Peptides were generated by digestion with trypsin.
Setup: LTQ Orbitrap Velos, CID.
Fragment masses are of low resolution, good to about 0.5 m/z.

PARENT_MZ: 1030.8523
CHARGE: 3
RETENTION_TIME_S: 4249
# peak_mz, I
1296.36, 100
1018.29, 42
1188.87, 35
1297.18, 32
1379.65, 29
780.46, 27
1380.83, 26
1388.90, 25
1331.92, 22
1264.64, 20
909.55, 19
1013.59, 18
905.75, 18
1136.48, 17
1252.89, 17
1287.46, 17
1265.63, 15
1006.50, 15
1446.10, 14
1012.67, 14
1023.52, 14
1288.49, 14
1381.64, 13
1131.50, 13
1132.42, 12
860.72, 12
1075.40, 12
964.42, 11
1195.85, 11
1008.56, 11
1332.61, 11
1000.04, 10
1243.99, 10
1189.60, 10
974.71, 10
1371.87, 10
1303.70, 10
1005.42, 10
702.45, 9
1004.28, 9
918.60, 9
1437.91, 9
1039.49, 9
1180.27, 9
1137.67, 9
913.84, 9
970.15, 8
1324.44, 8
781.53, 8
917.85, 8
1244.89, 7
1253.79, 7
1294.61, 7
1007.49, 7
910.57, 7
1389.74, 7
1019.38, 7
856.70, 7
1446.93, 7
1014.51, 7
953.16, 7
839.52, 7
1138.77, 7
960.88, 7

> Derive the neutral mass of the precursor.
3089.535 Da; that is (m/z − 1.00728) times 3.

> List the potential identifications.
* SLNNASQNNVSIEKLVDQINESNQYIR (prob. 99%)

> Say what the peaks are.
780.46 -> y6 | 781.53 -> y6 13C | 856.70 -> b16++ | 860.72 -> y14++ | 909.55 -> y7 | 910.57 -> y7 13C | 1006.50 -> y8-NH3 | 1007.49 -> y8-NH3 13C | 1023.52 -> y8 | 1136.48 -> y9 | 1137.67 -> y9 13C | 1188.87 -> y20++ | 1252.89 -> y21++ | 1264.64 -> y10 | 1265.63 -> y10 13C | 1296.36 -> y22++ | 1331.92 -> y23++ | 1379.65 -> y11 | 1380.83 -> y11 13C | 1388.90 -> y24++

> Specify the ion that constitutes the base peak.
That peak, m/z 1296.36, is y22++: the last 22 residues (SQNNVSIEKLVDQINESNQYIR), charge 2+.

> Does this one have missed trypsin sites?
Missed cleavage count: 1; located after K14.

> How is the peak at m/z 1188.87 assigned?
The peak at m/z 1188.87 belongs to y20++, i.e. the last 20 residues (NNVSIEKLVDQINESNQYIR), charge 2+.

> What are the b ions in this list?
b16.